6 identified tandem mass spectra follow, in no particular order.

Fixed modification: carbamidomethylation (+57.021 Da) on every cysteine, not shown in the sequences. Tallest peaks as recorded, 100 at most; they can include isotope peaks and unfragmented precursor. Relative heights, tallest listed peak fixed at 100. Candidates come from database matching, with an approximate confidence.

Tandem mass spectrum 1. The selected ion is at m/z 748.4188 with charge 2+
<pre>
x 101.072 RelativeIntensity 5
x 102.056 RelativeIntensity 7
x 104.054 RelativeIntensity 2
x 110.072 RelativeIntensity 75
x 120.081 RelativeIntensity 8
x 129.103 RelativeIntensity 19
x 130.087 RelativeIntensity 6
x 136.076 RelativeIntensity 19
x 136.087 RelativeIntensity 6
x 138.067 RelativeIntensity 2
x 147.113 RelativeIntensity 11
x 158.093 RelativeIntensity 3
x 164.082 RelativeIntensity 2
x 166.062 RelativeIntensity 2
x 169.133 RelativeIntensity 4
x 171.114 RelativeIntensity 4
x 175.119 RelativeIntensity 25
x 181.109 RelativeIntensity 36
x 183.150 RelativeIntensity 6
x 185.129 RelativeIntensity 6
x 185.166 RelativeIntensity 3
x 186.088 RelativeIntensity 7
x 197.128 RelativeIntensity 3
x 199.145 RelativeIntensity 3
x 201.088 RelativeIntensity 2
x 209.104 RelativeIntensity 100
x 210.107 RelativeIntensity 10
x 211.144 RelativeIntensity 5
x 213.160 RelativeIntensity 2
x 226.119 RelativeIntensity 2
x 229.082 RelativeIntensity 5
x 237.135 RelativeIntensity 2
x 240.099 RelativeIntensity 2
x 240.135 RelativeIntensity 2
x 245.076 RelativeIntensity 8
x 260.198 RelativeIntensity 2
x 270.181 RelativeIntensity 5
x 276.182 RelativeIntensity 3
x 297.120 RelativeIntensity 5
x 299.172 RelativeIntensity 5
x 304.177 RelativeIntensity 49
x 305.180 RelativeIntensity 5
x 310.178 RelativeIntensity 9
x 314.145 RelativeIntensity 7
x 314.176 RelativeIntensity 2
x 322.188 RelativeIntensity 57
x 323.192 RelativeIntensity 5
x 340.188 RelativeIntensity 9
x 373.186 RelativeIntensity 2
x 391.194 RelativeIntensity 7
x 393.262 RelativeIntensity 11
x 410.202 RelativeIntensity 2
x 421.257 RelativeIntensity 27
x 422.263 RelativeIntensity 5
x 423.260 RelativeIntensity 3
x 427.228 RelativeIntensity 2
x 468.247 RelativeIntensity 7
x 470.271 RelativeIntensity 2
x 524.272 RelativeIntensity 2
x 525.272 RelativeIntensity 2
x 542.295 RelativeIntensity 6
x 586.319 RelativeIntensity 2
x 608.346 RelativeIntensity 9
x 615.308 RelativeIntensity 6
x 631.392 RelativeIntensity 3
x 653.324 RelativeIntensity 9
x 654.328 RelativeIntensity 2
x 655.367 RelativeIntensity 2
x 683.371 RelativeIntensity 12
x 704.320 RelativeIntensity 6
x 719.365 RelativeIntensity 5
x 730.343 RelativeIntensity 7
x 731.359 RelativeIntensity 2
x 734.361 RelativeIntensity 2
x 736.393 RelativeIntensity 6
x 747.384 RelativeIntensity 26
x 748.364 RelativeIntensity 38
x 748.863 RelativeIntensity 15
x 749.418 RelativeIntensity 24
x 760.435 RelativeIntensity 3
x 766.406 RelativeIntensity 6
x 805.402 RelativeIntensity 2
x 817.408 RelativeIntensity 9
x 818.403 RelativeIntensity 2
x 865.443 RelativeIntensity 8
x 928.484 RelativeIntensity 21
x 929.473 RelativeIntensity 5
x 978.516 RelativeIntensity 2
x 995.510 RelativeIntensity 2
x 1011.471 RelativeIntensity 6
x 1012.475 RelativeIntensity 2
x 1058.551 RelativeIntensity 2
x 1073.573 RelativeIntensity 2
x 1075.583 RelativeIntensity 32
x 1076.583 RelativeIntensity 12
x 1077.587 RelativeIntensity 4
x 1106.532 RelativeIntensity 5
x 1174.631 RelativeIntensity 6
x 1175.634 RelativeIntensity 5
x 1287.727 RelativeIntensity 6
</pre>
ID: HAIVPLEQGQLYK
Match confidence: 99%
Ion assignments:
ion	m/z
immonium Q	101.072
immonium E	102.056
immonium H	110.072
y1-H2O	129.103
y1-NH3	130.087
immonium Y	136.076
y1	147.113
internal-QG-CO	158.093
internal-VP-CO	169.133
a2	181.109
internal-PL-CO	183.150
internal-AI	185.129
internal-IV-CO	185.166
internal-QG	186.088
internal-VP	197.128
b2	209.104
b2 isotope	210.107
internal-PL	211.144
internal-IV	213.160
internal-GQL	299.172
b3-H2O	304.177
b3-H2O isotope	305.180
y2	310.178
internal-QGQ	314.145
b3	322.188
b3 isotope	323.192
internal-PLE	340.188
a4	393.262
b4	421.257
b4 isotope	422.263
y3	423.260
internal-QGQL	427.228
internal-PLEQ	468.247
y5	608.346
b6	631.392
internal-PLEQGQ	653.324
internal-PLEQGQ isotope	654.328
y6-NH3	719.365
y6	736.393
b7	760.435
y7	865.443
b9-NH3	928.484
y8	978.516
y9-NH3	1058.551
b10	1073.573
y9	1075.583
y9 isotope	1076.583
y9 2nd isotope	1077.587
y10	1174.631
y10 isotope	1175.634
y11	1287.727

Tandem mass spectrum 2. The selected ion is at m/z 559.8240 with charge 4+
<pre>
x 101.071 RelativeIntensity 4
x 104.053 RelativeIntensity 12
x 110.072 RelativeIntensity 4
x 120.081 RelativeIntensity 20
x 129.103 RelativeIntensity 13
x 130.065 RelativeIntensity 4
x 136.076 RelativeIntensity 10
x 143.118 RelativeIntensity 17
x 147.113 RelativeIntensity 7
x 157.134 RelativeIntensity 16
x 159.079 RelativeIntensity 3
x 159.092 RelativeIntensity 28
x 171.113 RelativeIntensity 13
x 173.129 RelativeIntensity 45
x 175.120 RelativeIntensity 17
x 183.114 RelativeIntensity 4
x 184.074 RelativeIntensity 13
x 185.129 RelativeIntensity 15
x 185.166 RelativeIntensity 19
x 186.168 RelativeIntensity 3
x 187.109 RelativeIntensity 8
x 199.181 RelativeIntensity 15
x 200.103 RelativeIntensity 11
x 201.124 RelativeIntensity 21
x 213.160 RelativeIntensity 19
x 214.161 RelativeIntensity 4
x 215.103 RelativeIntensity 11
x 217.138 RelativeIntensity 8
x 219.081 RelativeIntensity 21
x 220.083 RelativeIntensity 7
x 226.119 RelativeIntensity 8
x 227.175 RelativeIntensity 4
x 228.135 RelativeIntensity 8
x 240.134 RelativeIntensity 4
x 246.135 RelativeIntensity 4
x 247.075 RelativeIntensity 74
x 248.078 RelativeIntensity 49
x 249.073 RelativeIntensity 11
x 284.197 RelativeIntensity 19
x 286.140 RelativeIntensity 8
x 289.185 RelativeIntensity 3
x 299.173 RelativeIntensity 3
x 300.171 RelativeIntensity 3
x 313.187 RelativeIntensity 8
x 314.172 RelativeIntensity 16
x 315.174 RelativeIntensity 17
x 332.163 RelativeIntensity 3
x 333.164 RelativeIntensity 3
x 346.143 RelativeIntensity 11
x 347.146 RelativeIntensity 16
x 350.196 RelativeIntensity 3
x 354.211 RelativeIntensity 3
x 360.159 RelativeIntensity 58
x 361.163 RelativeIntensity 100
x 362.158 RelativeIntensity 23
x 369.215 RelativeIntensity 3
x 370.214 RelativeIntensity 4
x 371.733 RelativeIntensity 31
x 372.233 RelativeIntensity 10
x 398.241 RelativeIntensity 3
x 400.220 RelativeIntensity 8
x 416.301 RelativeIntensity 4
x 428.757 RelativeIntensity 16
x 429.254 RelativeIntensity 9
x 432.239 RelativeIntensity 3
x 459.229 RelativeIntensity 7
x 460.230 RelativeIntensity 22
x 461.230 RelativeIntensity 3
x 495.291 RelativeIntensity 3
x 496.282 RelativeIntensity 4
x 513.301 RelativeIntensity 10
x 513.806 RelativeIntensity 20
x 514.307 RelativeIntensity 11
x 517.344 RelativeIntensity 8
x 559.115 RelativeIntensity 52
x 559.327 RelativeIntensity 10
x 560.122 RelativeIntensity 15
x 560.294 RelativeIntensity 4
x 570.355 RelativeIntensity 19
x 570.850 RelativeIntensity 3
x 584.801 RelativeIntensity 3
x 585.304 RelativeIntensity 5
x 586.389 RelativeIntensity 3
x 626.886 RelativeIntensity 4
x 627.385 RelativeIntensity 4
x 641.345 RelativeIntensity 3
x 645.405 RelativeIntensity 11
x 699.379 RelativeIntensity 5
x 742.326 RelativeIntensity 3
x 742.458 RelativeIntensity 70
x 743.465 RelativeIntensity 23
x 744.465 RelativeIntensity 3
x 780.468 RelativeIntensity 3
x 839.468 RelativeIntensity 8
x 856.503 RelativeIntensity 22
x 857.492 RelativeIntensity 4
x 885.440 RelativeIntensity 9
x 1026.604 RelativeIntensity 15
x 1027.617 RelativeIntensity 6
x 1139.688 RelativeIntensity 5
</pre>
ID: TVAQLWADVILGLNPQTIKR
Match confidence: 99%
Ion assignments:
ion	m/z
immonium Q	101.071
immonium W	159.092
a2	173.129
y1	175.120
b2-H2O	183.114
b2	201.124
internal-ILG	284.197
internal-ADV	286.140
internal-VAQ	299.173
internal-AQL	313.187
y6 2+	371.733
y6 2+ isotope	372.233
internal-LGLN	398.241
b4	400.220
y3	416.301
y7 2+	428.757
b5-H2O	495.291
b5-NH3	496.282
b5	513.301
y9 2+	513.806
y9 2+ isotope	514.307
y4	517.344
y10 2+	570.355
y11 2+	626.886
y11 2+ isotope	627.385
y5	645.405
b6	699.379
y6	742.458
y6 isotope	743.465
y6 2nd isotope	744.465
y7-NH3	839.468
y7	856.503
b8	885.440
y9	1026.604
y10	1139.688

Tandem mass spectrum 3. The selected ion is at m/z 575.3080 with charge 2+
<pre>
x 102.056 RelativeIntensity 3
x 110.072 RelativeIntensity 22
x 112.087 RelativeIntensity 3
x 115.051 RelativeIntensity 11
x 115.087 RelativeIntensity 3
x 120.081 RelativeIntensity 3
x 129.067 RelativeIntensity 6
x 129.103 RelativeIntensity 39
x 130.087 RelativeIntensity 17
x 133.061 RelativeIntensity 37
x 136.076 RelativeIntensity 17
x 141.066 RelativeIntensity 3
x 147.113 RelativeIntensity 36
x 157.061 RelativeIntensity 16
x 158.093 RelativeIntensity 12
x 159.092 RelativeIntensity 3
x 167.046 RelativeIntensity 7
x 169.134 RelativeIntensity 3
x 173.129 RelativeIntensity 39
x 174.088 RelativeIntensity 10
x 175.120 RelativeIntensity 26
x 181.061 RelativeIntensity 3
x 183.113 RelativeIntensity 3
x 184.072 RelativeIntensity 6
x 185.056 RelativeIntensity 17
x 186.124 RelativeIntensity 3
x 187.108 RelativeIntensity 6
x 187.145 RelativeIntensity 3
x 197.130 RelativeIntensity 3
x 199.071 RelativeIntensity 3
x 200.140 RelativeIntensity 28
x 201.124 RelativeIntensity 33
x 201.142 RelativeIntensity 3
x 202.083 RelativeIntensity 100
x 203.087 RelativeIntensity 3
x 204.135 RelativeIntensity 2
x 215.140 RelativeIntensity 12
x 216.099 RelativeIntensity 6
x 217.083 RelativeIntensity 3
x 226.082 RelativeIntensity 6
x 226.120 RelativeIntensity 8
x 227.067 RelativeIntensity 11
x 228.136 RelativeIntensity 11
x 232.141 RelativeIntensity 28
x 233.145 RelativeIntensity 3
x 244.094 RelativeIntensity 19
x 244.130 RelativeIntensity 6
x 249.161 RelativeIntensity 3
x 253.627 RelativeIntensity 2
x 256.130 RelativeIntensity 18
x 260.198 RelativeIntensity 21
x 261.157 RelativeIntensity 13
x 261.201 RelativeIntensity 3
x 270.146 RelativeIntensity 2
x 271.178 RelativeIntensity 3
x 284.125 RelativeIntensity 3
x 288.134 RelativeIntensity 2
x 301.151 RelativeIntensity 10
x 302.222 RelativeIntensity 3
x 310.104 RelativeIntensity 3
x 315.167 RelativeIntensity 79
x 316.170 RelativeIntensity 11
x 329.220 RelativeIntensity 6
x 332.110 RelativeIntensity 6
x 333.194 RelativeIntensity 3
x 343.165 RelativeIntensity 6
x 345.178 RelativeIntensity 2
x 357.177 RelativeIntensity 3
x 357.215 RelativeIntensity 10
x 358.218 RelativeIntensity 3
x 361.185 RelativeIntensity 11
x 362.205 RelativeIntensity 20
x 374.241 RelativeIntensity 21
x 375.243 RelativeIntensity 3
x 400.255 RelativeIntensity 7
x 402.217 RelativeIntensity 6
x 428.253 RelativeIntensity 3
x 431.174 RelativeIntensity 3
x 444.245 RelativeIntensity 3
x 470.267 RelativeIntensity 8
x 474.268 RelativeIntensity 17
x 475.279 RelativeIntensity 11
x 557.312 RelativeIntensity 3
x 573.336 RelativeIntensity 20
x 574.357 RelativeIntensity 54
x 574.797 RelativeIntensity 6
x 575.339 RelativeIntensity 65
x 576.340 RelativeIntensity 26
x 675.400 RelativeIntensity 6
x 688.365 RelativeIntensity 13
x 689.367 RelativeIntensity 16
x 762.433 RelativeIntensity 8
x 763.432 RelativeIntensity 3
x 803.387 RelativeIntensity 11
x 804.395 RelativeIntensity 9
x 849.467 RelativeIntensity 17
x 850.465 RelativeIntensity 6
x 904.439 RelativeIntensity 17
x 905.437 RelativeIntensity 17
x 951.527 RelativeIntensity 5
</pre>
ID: SNVSSVTLTNK
Match confidence: 99%
Ion assignments:
ion	m/z
y1-H2O	129.103
y1-NH3	130.087
y1	147.113
a2	174.088
b2-H2O	184.072
b2-NH3	185.056
b2	202.083
b2 isotope	203.087
y2-NH3	244.130
y2	261.157
b3-NH3	284.125
b3	301.151
y3-NH3	345.178
y3	362.205
y4	475.279
y6	675.400
y7	762.433
y7 isotope	763.432
y8	849.467
y8 isotope	850.465

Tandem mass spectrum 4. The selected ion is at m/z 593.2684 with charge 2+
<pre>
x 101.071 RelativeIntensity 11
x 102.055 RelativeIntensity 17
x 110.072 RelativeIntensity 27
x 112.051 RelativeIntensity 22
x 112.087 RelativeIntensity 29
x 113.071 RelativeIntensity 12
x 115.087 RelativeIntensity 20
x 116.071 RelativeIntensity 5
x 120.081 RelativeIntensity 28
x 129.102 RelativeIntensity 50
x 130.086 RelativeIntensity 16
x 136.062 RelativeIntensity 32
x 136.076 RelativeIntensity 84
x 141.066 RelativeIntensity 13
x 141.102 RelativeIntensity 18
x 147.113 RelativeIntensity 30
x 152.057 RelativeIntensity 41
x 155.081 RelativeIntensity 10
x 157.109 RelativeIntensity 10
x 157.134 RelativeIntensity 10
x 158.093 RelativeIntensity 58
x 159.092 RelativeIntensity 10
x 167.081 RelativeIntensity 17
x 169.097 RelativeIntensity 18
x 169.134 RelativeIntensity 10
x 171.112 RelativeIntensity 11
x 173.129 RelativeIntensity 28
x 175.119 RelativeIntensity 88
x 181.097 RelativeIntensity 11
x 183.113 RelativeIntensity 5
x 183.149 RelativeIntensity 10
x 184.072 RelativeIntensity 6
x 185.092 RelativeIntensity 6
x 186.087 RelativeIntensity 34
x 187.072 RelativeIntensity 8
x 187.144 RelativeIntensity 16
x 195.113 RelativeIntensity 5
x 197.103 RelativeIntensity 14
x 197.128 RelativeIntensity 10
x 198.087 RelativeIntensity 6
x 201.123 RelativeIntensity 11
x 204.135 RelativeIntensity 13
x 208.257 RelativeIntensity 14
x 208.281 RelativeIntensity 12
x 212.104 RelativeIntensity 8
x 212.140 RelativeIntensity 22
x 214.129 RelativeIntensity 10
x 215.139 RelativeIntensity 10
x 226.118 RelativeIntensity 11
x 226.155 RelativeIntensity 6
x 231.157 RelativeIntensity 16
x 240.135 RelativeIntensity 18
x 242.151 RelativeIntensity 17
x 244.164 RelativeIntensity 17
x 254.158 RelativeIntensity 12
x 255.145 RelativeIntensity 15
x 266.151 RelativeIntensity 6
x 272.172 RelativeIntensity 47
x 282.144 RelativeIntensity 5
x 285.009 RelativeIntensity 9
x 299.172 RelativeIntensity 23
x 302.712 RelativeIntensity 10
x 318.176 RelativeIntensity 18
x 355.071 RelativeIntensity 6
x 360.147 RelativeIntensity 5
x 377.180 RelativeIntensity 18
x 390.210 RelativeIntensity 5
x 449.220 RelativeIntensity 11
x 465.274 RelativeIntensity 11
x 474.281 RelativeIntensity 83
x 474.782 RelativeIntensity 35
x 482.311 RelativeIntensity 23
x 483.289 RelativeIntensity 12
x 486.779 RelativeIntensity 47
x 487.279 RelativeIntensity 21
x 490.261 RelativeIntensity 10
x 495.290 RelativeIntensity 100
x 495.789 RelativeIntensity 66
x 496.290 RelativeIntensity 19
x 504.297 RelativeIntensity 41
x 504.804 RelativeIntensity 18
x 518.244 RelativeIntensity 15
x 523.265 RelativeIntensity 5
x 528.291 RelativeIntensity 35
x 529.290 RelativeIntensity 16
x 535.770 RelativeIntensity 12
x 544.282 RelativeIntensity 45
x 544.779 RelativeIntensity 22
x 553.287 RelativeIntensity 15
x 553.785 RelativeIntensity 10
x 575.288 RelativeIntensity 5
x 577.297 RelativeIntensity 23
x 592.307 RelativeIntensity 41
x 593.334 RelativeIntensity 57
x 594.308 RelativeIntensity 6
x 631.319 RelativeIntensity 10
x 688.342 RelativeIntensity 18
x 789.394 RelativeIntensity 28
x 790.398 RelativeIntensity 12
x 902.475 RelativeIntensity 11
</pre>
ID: NALTGLS(+79.97)MGGGK
Match confidence: 98%
Ion assignments:
ion	m/z
y1-H2O	129.102
y1-NH3	130.086
y1	147.113
a2	158.093
b2	186.087
y2	204.135
b3-NH3	282.144
b3	299.172
y4	318.176
y5	449.220
y6-H3PO4	518.244
precursor-H3PO4 2+	544.282
precursor-H3PO4 2+ isotope	544.779
y7-H3PO4	631.319
y8-H3PO4	688.342
y9-H3PO4	789.394
y9-H3PO4 isotope	790.398
y10-H3PO4	902.475

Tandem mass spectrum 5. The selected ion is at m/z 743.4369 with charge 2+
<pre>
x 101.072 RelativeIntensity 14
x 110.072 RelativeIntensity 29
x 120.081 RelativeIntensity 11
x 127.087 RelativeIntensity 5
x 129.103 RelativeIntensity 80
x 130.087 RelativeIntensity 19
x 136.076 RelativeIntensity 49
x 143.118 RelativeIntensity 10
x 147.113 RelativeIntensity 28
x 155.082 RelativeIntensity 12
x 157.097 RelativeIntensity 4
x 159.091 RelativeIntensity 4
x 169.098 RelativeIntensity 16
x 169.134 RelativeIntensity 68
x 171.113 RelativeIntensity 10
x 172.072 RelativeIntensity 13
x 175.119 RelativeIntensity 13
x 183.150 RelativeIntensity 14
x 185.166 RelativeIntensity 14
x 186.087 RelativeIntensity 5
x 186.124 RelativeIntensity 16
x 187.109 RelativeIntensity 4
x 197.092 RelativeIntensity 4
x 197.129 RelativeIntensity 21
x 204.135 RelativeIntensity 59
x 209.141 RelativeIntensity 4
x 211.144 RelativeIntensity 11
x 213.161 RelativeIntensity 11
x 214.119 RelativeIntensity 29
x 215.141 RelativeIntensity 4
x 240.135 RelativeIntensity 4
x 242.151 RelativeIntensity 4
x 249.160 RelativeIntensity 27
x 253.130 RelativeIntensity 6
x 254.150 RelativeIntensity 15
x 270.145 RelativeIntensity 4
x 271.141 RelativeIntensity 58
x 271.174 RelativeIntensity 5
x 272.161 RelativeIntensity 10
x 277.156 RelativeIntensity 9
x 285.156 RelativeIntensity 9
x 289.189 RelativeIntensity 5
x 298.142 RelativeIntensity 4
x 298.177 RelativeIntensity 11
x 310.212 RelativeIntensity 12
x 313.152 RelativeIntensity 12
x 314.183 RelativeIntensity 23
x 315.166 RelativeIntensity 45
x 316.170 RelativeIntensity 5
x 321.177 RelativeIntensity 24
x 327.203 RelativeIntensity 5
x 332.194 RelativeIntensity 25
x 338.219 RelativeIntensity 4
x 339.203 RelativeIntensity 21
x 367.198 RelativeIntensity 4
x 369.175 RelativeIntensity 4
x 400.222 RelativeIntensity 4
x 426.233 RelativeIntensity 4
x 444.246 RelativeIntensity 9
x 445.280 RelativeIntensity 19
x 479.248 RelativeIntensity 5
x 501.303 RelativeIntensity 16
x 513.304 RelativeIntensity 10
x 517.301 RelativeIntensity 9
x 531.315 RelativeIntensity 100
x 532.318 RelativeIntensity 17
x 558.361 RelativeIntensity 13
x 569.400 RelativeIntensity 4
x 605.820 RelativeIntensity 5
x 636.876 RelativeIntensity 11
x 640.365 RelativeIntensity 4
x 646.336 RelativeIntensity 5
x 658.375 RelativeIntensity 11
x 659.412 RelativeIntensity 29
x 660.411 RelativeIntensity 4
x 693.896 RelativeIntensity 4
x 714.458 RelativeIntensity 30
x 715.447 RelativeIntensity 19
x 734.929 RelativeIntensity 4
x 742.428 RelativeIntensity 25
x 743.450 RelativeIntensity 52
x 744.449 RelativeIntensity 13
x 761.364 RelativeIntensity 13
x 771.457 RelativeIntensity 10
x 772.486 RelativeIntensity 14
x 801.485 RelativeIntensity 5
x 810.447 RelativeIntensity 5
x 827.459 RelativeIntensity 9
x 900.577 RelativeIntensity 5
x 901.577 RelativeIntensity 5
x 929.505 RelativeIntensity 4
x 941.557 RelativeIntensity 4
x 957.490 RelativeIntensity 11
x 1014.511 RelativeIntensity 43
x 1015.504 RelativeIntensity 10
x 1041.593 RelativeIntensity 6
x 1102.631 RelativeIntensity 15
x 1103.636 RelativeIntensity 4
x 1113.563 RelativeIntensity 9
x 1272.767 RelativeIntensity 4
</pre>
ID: VNGLSDKITLIQGK
Match confidence: 99%
Ion assignments:
ion	m/z
immonium Q	101.072
y1-H2O	129.103
y1-NH3	130.087
y1	147.113
a2	186.124
y2-NH3	187.109
b2-NH3	197.092
y2	204.135
b2	214.119
b3-H2O	253.130
b3	271.141
internal-NGL	285.156
y3-H2O	314.183
y3-NH3	315.166
y3-NH3 isotope	316.170
y3	332.194
b4-NH3	367.198
internal-LSDK	444.246
y4	445.280
y5	558.361
y12 2+	636.876
y6	659.412
y6 isotope	660.411
y13 2+	693.896
precursor-NH3 2+	734.929
y7	772.486
b8-NH3	810.447
b8	827.459
y8	900.577
y8 isotope	901.577
b10	1041.593
y10	1102.631
y10 isotope	1103.636
y12	1272.767

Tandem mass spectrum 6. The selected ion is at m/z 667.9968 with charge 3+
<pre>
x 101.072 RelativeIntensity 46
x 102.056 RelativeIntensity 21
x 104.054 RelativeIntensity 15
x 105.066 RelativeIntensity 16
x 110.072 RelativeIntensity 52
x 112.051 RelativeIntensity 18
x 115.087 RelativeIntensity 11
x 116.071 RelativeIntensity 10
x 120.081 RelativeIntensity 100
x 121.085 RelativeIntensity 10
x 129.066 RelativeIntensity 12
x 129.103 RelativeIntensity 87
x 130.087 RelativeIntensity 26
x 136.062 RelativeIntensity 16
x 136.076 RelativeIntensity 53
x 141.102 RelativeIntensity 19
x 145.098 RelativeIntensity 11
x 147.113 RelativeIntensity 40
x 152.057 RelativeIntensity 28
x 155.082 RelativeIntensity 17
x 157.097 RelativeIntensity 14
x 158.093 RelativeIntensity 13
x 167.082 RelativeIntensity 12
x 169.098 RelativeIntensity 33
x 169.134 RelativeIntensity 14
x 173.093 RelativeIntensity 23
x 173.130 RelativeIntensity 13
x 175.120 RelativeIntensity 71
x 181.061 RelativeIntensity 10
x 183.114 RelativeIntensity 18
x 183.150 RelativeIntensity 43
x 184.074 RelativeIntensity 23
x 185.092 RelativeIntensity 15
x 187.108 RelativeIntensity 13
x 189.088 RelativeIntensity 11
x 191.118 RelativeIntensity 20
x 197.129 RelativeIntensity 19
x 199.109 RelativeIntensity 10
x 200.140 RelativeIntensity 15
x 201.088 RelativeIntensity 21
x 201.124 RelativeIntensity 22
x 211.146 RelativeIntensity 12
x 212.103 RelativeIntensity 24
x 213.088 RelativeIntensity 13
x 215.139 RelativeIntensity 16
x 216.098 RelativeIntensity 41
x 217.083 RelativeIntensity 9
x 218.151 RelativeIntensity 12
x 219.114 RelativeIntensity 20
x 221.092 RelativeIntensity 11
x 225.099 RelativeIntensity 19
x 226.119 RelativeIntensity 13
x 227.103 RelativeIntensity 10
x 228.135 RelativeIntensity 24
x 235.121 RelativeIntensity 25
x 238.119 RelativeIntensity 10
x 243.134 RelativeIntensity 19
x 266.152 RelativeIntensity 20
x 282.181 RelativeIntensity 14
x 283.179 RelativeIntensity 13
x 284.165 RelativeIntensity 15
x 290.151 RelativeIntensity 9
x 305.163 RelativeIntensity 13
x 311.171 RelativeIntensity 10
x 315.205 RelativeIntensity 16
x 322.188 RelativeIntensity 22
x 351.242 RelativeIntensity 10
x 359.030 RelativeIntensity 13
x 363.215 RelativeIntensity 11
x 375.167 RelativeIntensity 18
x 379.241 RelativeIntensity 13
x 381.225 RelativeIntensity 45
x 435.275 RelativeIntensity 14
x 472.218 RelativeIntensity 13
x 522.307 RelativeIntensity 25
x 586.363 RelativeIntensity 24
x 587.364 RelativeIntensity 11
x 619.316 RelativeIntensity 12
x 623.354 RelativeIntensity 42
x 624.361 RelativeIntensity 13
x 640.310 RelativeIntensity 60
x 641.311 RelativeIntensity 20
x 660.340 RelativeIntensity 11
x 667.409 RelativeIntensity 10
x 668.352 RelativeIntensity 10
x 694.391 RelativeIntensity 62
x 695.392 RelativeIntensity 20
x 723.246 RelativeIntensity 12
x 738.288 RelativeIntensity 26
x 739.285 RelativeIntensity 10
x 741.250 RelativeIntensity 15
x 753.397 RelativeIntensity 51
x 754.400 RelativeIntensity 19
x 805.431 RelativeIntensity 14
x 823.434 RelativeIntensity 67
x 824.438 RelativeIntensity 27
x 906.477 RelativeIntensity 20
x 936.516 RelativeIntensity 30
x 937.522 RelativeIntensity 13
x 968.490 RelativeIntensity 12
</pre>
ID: YGAT(+79.97)PPAISQLEATSLFR
Match confidence: 99%
Ion assignments:
ion	m/z
immonium Q	101.072
immonium E	102.056
immonium F	120.081
immonium F isotope	121.085
immonium Y	136.076
y1-NH3	158.093
y1	175.120
b2	221.092
internal-PPA	266.152
internal-PAI	282.181
y2-NH3	305.163
y2	322.188
b4-H3PO4	375.167
y3	435.275
b5-H3PO4	472.218
y4	522.307
y5	623.354
y5 isotope	624.361
b7-H3PO4	640.310
b7-H3PO4 isotope	641.311
y6	694.391
y6 isotope	695.392
b7	738.288
b7 isotope	739.285
b8-H3PO4	753.397
b8-H3PO4 isotope	754.400
y7-H2O	805.431
y7	823.434
y7 isotope	824.438
y8	936.516
y8 isotope	937.522
b10-H3PO4	968.490

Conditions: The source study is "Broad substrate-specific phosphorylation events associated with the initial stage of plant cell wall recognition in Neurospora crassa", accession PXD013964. The biological material was derived from Neurospora crassa. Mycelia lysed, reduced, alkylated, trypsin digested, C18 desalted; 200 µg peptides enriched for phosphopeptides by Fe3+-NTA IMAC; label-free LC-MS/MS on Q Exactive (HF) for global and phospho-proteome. Enzyme: trypsin.